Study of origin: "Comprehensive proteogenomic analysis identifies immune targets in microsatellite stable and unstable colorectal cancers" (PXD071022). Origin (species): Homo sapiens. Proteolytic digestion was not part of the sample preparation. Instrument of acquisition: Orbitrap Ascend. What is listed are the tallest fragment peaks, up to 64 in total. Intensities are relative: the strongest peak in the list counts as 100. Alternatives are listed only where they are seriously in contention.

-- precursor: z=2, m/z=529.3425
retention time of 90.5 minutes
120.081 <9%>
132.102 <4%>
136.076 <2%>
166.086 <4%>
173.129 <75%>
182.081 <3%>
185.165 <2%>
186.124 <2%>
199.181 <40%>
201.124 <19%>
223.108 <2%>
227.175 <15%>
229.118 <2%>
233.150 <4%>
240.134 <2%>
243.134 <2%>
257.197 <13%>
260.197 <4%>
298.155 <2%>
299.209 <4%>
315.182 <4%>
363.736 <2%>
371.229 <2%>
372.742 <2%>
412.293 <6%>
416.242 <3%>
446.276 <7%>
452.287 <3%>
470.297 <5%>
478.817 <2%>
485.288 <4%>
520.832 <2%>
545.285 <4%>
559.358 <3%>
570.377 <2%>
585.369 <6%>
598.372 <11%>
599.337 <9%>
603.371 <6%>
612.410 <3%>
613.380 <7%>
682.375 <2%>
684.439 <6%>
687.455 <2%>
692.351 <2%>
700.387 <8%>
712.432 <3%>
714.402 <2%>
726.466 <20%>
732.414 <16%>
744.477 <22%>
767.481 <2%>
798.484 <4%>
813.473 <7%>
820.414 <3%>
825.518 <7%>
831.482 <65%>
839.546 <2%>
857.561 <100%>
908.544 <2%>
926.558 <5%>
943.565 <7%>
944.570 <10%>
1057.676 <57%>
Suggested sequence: TVLGKIWKL
ID confidence: 99%
Modified residues: none; Calculated mass: 1056.6696 Da; Precursor mass error: +0.8 ppm; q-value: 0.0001; Precursor neutral mass: 1056.670 Da; Residues the ladder does not order: none
Peaks accounted for:
120.081 <9%> ?
132.102 <4%> y1
136.076 <2%> ?
166.086 <4%> ?
173.129 <75%> a2
182.081 <3%> ?
185.165 <2%> ?
186.124 <2%> ?
199.181 <40%> ?
201.124 <19%> b2
223.108 <2%> ?
227.175 <15%> ?
229.118 <2%> ?
233.150 <4%> ?
240.134 <2%> ?
243.134 <2%> ?
257.197 <13%> ?
260.197 <4%> y2
298.155 <2%> ?
299.209 <4%> LGK internal
315.182 <4%> ?
363.736 <2%> ?
371.229 <2%> b4
372.742 <2%> y6++
412.293 <6%> LGKI internal
416.242 <3%> ?
446.276 <7%> y3
452.287 <3%> ?
470.297 <5%> ?
478.817 <2%> y8++
485.288 <4%> GKIW internal
520.832 <2%> prec-NH3++
545.285 <4%> ?
559.358 <3%> y4
570.377 <2%> ?
585.369 <6%> ?
598.372 <11%> ?
599.337 <9%> ?
603.371 <6%> ?
612.410 <3%> b6
613.380 <7%> ?
682.375 <2%> ?
684.439 <6%> ?
687.455 <2%> y5
692.351 <2%> ?
700.387 <8%> ?
712.432 <3%> ?
714.402 <2%> ?
726.466 <20%> ?
732.414 <16%> ?
744.477 <22%> y6
767.481 <2%> ?
798.484 <4%> b7
813.473 <7%> ?
820.414 <3%> ?
825.518 <7%> ?
831.482 <65%> ?
839.546 <2%> ?
857.561 <100%> y7
908.544 <2%> ?
926.558 <5%> ?
943.565 <7%> ?
944.570 <10%> ?
1057.676 <57%> prec